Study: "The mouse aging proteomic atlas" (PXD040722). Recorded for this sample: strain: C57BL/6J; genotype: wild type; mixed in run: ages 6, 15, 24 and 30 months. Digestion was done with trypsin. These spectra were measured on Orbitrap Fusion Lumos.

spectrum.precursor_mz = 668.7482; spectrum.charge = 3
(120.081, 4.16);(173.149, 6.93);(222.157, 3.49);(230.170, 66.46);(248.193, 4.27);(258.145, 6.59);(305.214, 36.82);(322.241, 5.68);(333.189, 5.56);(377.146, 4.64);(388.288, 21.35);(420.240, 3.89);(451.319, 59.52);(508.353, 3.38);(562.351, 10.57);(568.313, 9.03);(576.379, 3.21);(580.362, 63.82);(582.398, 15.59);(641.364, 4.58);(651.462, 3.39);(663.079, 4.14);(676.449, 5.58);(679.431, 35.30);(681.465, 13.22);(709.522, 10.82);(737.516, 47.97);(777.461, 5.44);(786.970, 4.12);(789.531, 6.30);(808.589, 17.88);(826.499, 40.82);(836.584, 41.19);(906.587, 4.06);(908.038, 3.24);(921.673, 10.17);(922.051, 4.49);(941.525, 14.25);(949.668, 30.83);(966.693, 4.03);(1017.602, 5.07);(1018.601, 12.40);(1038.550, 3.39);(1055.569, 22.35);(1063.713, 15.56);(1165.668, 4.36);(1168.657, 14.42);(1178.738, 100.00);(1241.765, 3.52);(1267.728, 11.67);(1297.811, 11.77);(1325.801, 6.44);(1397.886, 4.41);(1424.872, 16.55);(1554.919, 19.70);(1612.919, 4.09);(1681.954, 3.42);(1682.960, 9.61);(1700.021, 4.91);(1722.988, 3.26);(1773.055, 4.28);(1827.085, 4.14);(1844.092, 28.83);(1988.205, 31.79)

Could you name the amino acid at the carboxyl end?
It is lysine (K).

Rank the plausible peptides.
{"[+304.2071]-K[+304.2071]VINDFVEK[+304.2071]": 0.99}

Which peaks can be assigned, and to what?
Imm-F 120.081 | intact tag 305.214 | internal NDF 377.146 | y1 451.319 | y2-H2O 562.351 | y2 580.362 | y3 679.431 | a1 709.522 | b1 737.516 | b8²⁺ 777.461 | a2 808.589 | y4 826.499 | b2 836.584 | a3 921.673 | y5 941.525 | b3 949.668 | y6-NH3 1038.550 | y6 1055.569 | b4 1063.713 | y7 1168.657 | b5 1178.738 | y8 1267.728 | a6 1297.811 | b6 1325.801 | b7 1424.872

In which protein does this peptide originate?
Alpha-1-antitrypsin 1-1 (Serpina1a, P07758), residues 173 to 181 (shared; other genes: 4).